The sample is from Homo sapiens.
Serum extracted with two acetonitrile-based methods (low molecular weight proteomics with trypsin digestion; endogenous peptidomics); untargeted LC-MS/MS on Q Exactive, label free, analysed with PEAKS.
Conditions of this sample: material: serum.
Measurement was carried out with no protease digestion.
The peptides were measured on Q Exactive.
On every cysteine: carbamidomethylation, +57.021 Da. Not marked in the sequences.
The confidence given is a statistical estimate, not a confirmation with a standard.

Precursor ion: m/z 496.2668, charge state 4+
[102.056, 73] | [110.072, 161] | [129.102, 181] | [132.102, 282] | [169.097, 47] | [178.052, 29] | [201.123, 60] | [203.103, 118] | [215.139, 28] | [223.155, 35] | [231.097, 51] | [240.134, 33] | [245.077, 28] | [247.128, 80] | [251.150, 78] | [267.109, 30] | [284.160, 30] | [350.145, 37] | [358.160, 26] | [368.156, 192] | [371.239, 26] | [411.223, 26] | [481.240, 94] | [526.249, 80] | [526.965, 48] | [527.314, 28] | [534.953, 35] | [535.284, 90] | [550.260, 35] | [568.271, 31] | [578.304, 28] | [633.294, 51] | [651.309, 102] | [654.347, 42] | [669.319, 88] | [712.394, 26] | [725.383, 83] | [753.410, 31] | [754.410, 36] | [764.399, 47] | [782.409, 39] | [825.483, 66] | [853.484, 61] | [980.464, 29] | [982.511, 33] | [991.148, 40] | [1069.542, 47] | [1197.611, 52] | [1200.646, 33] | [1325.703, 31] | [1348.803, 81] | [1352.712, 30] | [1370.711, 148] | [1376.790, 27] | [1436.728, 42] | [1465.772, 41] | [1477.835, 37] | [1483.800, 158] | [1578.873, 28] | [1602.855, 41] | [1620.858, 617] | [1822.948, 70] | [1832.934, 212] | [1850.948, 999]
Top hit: TEHLSTLSEKAKPALEDL, probability 0.99
Elemental formula: C86H144N22O31
Theoretical neutral mass: 1981.0368 Da
Mass error: +0.7 ppm
Backbone bonds with an ion: 10 of 17
Organism: Homo sapiens
Stretches of unproven order: T1-E2, S8-A11, P13-E16
Fragment ions: 132.10 is y1 +L; 247.13 is y2 +D; 1200.65 is y11; 231.10 is b2 +TE; 368.16 is b3 +H; 481.24 is b4 +L; 568.27 is b5 +S; 669.32 is b6 +T; 782.41 is b7 +L; 1197.61 is b11; 1325.70 is b12 +K; 1850.95 is b17; 358.16 is y3-H2O; 1483.80 is y14-H2O; 350.15 is b3-H2O; 550.26 is b5-H2O; 651.31 is b6-H2O; 764.40 is b7-H2O; 980.46 is b9-H2O; 654.35 is b12-H2O^2; 1832.93 is b17-H2O; 203.10 is a2; 754.41 is a7; 1822.95 is a17; 169.10 is int(PA); 201.12 is int(LS); 215.14 is int(TL); 223.16 is int(HL-CO); 245.08 is int(ED); 251.15 is int(HL); 267.11 is int(EH); 411.22 is int(PALE); 526.25 is int(PALED); 102.06 is E immonium; 110.07 is H immonium